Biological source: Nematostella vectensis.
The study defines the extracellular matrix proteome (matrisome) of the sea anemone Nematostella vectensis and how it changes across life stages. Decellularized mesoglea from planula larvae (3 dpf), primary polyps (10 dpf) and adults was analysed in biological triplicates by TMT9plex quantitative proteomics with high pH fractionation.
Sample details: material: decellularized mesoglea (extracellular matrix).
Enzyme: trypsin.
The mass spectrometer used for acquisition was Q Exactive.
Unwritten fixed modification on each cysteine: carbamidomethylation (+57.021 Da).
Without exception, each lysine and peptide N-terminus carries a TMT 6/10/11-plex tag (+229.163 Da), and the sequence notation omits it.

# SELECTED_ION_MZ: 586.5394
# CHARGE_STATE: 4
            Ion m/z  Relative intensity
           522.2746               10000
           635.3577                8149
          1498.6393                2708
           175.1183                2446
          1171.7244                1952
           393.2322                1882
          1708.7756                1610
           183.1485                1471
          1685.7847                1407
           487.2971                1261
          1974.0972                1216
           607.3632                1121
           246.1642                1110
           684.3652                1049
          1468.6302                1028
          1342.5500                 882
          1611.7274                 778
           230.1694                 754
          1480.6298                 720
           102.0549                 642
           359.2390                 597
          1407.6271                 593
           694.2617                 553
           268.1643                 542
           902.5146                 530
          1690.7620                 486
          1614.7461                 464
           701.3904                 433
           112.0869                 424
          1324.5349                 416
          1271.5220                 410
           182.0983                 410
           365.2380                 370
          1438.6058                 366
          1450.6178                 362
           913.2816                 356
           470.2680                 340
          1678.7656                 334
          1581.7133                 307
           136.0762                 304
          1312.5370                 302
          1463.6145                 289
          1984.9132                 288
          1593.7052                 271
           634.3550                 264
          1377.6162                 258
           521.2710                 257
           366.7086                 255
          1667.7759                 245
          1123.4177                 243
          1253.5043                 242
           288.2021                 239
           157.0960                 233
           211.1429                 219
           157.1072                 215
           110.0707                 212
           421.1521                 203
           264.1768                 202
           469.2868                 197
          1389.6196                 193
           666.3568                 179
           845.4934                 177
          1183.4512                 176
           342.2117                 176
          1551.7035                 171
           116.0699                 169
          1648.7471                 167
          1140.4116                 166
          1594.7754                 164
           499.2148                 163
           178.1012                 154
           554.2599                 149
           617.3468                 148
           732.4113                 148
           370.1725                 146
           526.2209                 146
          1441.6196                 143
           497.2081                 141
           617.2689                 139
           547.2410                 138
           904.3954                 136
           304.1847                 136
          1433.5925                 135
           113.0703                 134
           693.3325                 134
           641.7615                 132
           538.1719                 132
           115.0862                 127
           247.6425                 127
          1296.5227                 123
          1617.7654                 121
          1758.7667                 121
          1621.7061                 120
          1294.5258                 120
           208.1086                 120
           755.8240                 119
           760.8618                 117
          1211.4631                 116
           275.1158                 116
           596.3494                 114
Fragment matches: y1 (175.12), y2 (288.20), y3 (359.24), y4 (487.30), y6 2+ (370.17), y11 (1271.52), y12 (1342.55), y13 (1441.62), y14 (1498.64), y15 (1611.73), y16 (1708.78), b1 (393.23), b2 (522.27), b3 (635.36), b4 (732.41), b5 (845.49), b6 (902.51), y1-H2O (157.11), y3-NH3 (342.21), y4-H2O (469.29), y4-NH3 (470.27), y11-H2O (1253.50), y12-H2O (1324.53), y14-H2O (1480.63), y15-H2O (1593.71), y16-H2O (1690.76), b3-H2O (617.35), a1 (365.24), a3 (607.36), int. GV (157.10), int. IP-CO (183.15), int. IP (211.14), int. PIG (268.16), Imm-E (102.05), Imm-R-NH3 (112.09), Imm-Y (136.08), whole tag (230.17)
Candidate: YEIPIGVASMGPCDVQALR with a calcium ion in place of two protons (+37.947 Da); the site is not settled, fairly high
Source protein: EF-hand domain-containing protein (NEMVEDRAFT_v1g245074, A7SG90)
Position in protein: 85-103
Measured neutral mass: 2342.128 Da